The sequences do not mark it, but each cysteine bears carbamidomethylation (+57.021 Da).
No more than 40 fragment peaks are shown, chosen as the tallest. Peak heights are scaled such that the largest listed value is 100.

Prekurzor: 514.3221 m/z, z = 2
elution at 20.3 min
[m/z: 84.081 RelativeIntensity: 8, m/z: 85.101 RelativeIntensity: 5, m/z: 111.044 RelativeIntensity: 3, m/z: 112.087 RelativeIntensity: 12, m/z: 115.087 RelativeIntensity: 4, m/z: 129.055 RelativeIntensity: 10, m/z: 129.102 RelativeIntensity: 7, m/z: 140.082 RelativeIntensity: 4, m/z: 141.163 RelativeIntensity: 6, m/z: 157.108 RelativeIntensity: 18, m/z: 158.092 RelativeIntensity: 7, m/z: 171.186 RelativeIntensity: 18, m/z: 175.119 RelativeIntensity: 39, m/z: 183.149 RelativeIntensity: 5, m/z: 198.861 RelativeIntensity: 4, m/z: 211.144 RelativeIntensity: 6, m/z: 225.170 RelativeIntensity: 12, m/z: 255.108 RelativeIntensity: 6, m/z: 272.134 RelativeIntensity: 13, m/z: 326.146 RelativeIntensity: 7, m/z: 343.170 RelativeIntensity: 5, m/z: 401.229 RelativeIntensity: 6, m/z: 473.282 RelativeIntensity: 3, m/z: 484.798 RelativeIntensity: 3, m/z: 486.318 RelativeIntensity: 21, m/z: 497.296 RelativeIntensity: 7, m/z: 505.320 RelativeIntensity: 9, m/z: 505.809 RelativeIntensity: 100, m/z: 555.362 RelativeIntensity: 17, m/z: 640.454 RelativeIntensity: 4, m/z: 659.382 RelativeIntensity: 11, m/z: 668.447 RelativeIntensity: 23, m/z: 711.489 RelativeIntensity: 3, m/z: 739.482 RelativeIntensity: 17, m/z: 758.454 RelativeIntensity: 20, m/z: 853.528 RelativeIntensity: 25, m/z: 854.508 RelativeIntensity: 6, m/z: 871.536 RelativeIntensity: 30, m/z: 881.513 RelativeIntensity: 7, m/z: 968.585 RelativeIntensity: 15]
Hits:
1. RLVSVLANR - confident
Mods: none
Calculated monoisotopic mass: 1026.6298 Da
Mass error: -0.2 ppm
Backbone bonds with an ion: 7 of 8
Protein match: Trehalose-6-phosphate phosphatase (SMACR_07606, A0A8S9A197)
Residues: 689-697
Species: Sordaria macrospora
Observed mass: 1026.630 Da
Ions assigned: immonium R-NH3 (112.09) | y_1-H2O (157.11) | y_1-NH3 (158.09) | y_1 (175.12) | y_2-NH3 (272.13) | y_3-NH3 (343.17) | y_4 (473.28) | p-H2O 2+ (505.32) | p-NH3 2+ (505.81) | b_5 (555.36) | a_6 (640.45) | y_6 (659.38) | b_6 (668.45) | a_7 (711.49) | b_7 (739.48) | y_7 (758.45) | b_8 (853.53) | y_8-NH3 (854.51) | y_8 (871.54)

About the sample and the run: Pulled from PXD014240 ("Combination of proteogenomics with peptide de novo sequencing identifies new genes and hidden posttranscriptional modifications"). The sample derives from Sordaria macrospora. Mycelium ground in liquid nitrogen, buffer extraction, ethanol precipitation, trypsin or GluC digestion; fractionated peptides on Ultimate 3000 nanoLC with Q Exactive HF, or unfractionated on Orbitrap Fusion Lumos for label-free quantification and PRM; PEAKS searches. Protein digestion was performed with trypsin.